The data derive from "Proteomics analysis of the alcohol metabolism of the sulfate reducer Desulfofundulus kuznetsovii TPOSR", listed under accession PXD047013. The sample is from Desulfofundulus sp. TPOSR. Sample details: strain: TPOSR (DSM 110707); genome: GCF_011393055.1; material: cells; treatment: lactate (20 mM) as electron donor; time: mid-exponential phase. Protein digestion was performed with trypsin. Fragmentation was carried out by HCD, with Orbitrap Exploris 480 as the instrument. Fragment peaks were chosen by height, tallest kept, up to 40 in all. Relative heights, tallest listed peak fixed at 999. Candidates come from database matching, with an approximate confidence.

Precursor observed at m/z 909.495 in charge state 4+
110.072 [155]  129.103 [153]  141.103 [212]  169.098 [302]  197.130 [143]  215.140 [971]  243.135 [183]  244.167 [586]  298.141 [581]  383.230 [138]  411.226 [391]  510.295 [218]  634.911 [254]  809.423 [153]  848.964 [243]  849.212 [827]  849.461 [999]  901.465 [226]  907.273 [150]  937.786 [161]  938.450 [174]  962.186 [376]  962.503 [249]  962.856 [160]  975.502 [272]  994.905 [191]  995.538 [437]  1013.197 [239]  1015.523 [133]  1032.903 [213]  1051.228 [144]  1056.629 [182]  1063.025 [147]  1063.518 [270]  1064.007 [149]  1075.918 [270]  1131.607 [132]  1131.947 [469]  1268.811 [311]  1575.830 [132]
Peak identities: y30++++ iso2 849.461, a2 215.140, y30++++ iso1 849.212, y2 244.167, internal PAE 298.141, y30+++ iso1 1131.947, b4 411.226, y12 1268.811, y12++ 634.911, y30++++ 848.964, internal PAEIV 510.295, b2 243.135, imm. H 110.072, y1-H2O 129.103, a4 383.230, y30+++ 1131.607
Possible identities:
1. EIPAEIVYEDEHVMAFKDIHPAAPVHLLLIPK | about even
Neutral mass: 3633.951 Da